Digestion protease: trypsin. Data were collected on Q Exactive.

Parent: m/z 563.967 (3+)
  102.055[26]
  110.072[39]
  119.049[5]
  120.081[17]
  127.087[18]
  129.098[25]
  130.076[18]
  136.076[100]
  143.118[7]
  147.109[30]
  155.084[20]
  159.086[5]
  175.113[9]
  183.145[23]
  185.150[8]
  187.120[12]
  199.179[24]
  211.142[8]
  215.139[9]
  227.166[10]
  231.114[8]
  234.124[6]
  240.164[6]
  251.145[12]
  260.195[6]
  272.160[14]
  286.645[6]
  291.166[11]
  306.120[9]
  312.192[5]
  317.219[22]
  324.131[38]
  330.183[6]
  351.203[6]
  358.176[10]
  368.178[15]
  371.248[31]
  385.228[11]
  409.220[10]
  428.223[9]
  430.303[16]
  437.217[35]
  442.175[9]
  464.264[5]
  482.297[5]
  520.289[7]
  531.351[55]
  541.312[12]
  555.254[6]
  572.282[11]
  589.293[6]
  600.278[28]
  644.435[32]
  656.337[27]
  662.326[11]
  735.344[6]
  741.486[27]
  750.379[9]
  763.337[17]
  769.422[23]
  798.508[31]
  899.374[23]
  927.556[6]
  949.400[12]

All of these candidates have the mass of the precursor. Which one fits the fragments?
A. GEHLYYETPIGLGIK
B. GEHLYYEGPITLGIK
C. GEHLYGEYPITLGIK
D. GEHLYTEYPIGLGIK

B. The b and y ion matches total 9 for A, 14 for B, 11 for C and 6 for D.

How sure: confident, 99%
Annotation:
- imm(E), 102.055
- imm(H), 110.072
- imm(Y), 136.076
- int IT, 215.139
- y(2), 260.195
- int TLG, 272.160
- b(3)-H2O, 306.120
- int PIT, 312.192
- y(3), 317.219
- b(3), 324.131
- y(7)++, 371.248
- a(4), 409.220
- y(4), 430.303
- b(4), 437.217
- int PITLG, 482.297
- y(5), 531.351
- a(5), 572.282
- b(5), 600.278
- y(6), 644.435
- a(6), 735.344
- y(7), 741.486
- b(6), 763.337
- y(8), 798.508
- y(9), 927.556
- b(8), 949.400